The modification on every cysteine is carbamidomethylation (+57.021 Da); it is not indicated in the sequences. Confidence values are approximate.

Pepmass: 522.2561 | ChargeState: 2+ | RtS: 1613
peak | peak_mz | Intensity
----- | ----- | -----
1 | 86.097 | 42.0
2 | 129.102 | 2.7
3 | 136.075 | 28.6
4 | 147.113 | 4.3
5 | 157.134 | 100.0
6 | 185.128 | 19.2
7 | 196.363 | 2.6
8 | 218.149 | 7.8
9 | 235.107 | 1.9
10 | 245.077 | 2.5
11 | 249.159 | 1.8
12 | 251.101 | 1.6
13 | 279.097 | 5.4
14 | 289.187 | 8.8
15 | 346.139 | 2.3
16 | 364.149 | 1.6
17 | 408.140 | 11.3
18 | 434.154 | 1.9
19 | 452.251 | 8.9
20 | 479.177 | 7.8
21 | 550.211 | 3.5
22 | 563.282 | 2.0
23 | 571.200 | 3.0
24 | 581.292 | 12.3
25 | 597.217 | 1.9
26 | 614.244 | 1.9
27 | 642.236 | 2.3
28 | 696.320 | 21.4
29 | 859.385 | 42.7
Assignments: y1 (147.11), y2 (218.15), y3 (289.19), y4 (452.25), y5 (581.29), y6 (696.32), y7 (859.39), b2 (185.13), y1-H2O (129.10), y5-H2O (563.28), a2 (157.13), YA internal (235.11), DE internal (245.08), YD-CO internal (251.10), YD internal (279.10), EYA-H2O internal (346.14), EYA internal (364.15), YDE internal (408.14), DEYA internal (479.18), YDEY internal (571.20), imm(L/I) (86.10), imm(Y) (136.08)
Peptide: AIYDEYAAK (confidence 99%)
Modified residues: none
Error: +0.5 ppm
Intensity explained: 95%
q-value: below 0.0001
From protein: NMDA receptor-regulated protein 1 (SMACR_03026, A0A8S8ZTY5)
Organism: Sordaria macrospora
Precursor neutral mass: 1042.498 Da
Order not fixed by the main ion series: A1-I2

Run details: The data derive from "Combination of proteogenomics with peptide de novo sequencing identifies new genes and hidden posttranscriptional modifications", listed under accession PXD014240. This one is from Sordaria macrospora. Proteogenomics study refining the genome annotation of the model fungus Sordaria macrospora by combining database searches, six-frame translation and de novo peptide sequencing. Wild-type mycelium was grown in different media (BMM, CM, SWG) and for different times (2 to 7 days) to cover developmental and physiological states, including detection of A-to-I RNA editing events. Sample conditions: strain: R19027 (wild type); genotype: wild type; genome: PRJNA391581; material: mycelium; time: 7 days; medium: BMM liquid medium; method: trypsin digestion, pH 8. Proteins were subjected to digestion with trypsin.